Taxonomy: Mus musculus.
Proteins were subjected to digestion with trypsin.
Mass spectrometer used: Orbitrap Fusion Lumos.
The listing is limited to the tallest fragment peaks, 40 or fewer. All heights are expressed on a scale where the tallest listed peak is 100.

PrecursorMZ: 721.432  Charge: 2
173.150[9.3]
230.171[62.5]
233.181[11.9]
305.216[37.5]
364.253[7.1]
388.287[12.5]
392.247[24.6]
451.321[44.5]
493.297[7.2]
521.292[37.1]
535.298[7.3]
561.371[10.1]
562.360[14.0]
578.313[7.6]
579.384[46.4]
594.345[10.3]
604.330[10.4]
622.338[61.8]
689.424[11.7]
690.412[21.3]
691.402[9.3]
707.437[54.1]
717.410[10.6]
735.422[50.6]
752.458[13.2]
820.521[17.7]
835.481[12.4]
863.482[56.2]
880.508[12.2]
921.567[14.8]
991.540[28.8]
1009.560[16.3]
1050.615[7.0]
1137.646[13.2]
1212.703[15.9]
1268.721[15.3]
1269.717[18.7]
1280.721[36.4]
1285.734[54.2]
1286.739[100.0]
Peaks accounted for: intact tag 305.22; a1 364.25; b1 392.25; y1 451.32; a2 493.30; b2 521.29; y2-18 561.37; y2 579.38; a3 594.35; b3-18 604.33; b3 622.34; y3-18 689.42; y3-17 690.41; y3 707.44; b4-18 717.41; b4 735.42; y4 820.52; a5 835.48; b5 863.48; y5 921.57; b6 991.54; y6 1050.62
Best candidate: (+304.21)-SETLQQK(+304.21) 0.99
Mods: a TMTpro tag on the N-terminus and a TMTpro tag on K7
Backbone bonds with an ion: 6 of 6
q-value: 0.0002
Protein: Microtubule-associated protein 1A (Map1a, Q9QYR6)
Taxon: Mus musculus
Measured neutral mass: 1440.849 Da
Stretches of unproven order: none